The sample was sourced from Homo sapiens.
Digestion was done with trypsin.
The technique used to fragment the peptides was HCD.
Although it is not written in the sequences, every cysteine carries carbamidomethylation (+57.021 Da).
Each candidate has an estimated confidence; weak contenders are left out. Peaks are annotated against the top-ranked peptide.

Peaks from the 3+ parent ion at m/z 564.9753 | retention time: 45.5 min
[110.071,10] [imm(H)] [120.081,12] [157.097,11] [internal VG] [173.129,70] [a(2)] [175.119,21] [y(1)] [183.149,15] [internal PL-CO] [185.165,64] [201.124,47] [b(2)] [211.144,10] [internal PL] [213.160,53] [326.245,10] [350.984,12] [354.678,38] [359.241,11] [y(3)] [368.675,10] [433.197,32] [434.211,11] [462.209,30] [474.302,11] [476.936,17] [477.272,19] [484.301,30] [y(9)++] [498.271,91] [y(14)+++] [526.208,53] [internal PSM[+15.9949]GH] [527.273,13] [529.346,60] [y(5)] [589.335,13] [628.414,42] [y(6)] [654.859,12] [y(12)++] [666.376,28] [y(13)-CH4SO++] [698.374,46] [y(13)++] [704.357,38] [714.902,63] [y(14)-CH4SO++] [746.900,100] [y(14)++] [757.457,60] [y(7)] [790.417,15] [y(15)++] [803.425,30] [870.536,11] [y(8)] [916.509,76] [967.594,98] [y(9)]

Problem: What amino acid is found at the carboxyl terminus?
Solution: Arginine, R.

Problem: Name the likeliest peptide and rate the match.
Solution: LSPSM[+15.9949]GHPLEVGLALR (prob. 99%)